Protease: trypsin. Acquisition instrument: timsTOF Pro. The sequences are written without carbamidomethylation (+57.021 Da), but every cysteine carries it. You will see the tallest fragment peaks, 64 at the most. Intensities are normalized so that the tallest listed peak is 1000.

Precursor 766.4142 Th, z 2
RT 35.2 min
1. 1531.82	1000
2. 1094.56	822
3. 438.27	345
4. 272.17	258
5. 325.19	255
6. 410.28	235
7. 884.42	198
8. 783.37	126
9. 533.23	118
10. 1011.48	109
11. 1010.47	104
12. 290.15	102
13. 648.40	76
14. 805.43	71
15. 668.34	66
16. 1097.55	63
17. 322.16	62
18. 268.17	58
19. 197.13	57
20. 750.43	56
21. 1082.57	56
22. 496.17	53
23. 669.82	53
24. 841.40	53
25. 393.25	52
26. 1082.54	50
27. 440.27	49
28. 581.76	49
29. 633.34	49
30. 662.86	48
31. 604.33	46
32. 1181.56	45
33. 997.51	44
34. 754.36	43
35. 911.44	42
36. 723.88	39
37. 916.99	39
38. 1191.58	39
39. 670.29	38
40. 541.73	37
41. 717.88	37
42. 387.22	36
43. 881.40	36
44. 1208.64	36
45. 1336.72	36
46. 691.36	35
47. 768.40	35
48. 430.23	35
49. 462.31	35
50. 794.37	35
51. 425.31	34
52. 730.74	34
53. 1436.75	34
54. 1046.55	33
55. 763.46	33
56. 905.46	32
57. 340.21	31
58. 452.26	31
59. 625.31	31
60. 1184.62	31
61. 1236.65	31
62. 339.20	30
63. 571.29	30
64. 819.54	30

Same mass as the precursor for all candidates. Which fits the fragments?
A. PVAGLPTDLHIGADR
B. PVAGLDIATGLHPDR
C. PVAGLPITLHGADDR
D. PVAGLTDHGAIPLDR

Answer: C
Ion types: b and y; matched: 10 for A, 9 for B, 15 for C and 9 for D.

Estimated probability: 99%
What each peak is: 1531.82 is precursor; 1094.56 is y10; 438.27 is b5; 325.19 is b4; 884.42 is y8; 783.37 is y7; 533.23 is y5; 290.15 is y2; 648.40 is b7; 668.34 is y13++; 268.17 is b3; 197.13 is b2; 604.33 is y11++; 997.51 is y9; 670.29 is y6; 717.88 is y14++; 339.20 is internal AGLP